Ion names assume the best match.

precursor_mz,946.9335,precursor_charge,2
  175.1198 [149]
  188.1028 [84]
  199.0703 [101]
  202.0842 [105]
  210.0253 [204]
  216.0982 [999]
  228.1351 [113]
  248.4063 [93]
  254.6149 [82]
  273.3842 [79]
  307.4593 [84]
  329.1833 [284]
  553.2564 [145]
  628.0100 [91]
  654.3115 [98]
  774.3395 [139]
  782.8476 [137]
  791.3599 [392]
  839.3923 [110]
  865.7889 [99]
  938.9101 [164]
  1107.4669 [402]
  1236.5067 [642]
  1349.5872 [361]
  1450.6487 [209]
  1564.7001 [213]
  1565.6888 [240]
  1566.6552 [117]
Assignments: y1 (175.1198), y4 (553.2564), y5 (654.3115), y6 (791.3599), y9 (1107.4669), y10 (1236.5067), y11 (1349.5872), y12 (1450.6487), y13 (1564.7001), y13^2+ (782.8476), y14^2+ (839.3923), b2 (216.0982), b3 (329.1833), y6-NH3 (774.3395), b2-NH3 (199.0703), a2 (188.1028), int(NS) (202.0842), int(NI) (228.1351)
Sequence: TNINTLENSDHTC[+57.0215]FAR (prob. 99%)
Chemical formula: C77H121N25O29S; Calculated mass: 1891.8483 Da; Mass error: +2.2 ppm; Explained intensity: 79%; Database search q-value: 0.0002; Neutral mass: 1891.852 Da; Order not shown by the fragments: T1-N2, N8-D10, C13-A15

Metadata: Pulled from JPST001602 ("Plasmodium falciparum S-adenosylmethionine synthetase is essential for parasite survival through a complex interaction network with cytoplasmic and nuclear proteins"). The sample: organism: Plasmodium falciparum; strain: NF54; extract: streptavidin pull-down of biotinylated proteins; method: nanoLC-MS/MS Orbitrap Exploris 480 DDA positive mode. The sample was digested using trypsin. Fragmentation was done with HCD.